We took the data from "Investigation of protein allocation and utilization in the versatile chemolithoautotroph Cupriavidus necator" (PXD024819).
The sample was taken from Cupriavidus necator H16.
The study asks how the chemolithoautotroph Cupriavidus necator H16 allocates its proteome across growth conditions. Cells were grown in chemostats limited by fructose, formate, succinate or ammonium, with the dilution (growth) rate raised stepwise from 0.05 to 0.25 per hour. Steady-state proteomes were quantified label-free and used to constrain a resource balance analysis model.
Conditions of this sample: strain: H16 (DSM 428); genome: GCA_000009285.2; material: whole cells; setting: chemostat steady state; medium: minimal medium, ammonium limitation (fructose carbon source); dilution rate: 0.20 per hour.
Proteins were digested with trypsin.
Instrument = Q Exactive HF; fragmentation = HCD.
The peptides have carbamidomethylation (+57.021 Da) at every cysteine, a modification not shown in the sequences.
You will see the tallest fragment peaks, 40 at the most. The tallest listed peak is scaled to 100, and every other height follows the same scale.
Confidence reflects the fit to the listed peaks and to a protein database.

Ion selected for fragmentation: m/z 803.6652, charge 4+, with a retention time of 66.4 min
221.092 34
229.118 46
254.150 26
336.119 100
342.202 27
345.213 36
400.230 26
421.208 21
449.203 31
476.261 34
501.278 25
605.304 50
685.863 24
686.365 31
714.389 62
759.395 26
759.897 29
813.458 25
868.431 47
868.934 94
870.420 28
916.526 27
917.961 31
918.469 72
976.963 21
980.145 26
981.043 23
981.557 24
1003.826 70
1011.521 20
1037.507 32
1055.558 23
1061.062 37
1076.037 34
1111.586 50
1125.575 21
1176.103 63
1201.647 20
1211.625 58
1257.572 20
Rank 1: GYDILDIAETCEFEEIAHLLVHGKLPTK
Reliability: probable, 90%
Formula: C145H227N35O45S
Mass error: +1.4 ppm
Matched intensity: 34%
Bond coverage: 10 of 27
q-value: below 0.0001
Neutral mass: 3210.632 Da
Order taken from the database: G1-Y2, L5-I7, F13-L25, P26-K28
Labelled peaks: b2 = 221.092, b3 = 336.119, int. DIL = 342.202, y3 = 345.213, a4 = 421.208, b4 = 449.203, y16^2 = 916.526, y17^2 = 981.043, y18^2 = 1061.062, y19^2 = 1111.586, y20^2 = 1176.103, y21^2 = 1211.625